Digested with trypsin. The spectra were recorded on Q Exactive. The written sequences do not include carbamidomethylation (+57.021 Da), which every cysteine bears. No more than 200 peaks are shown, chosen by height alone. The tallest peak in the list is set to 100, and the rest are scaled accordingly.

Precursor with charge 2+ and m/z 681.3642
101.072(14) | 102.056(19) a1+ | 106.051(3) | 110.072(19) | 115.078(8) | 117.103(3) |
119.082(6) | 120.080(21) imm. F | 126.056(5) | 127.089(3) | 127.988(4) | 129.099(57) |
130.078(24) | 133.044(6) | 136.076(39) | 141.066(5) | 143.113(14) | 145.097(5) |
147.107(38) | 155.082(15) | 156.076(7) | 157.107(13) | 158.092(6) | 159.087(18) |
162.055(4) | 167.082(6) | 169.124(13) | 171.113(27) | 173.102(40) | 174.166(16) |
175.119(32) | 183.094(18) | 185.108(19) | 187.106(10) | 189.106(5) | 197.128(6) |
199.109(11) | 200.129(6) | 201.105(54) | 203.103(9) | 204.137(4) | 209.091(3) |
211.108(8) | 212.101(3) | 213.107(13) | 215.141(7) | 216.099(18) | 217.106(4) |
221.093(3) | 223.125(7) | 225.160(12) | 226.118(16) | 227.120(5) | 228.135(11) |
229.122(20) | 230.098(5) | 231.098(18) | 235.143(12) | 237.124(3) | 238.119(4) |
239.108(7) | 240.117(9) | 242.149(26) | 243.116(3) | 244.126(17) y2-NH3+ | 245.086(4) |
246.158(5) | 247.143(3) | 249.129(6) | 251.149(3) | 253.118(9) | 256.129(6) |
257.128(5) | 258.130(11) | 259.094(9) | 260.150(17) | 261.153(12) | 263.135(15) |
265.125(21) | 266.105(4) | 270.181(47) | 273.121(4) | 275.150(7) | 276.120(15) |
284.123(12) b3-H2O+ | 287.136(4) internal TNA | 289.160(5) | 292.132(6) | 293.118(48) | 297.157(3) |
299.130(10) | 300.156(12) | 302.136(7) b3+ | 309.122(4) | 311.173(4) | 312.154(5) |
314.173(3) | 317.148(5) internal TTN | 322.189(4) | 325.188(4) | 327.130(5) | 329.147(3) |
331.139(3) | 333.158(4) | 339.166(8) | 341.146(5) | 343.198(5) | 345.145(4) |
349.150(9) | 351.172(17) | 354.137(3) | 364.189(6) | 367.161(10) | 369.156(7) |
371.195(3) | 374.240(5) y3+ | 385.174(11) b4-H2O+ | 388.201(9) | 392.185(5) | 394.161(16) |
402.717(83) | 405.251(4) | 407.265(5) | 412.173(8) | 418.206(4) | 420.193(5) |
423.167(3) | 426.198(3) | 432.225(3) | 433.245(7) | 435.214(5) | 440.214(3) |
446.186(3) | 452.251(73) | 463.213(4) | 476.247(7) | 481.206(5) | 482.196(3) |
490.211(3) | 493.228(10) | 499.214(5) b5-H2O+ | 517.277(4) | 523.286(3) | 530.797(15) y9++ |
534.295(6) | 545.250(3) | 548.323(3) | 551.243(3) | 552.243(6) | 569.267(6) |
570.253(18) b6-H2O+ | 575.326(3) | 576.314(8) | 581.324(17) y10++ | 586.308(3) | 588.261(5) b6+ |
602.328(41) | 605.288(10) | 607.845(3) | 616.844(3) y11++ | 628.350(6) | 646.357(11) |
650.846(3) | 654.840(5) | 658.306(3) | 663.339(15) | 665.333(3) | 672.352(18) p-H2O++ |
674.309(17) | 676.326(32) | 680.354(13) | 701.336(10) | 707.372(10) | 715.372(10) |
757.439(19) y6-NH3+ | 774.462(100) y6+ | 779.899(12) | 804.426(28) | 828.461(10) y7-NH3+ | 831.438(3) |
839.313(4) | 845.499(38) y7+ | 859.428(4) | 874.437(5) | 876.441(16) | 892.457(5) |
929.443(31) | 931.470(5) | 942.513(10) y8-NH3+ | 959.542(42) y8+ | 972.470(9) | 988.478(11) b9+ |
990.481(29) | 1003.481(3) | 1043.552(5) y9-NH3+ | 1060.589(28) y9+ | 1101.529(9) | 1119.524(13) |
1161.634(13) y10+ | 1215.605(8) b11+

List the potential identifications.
{"EATTNAPFRLNK": "99%"}

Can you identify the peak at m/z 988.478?
Assignment for m/z 988.478: b9+, i.e. the first 9 residues (EATTNAPFR), charge 1+.

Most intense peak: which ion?
m/z 774.462, ion y6+, the last 6 residues (PFRLNK), charge 1+.

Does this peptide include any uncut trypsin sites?
The missed-cleavage count is 1, with no cut after R9.

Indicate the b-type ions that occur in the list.
b3, b6, b9 and b11.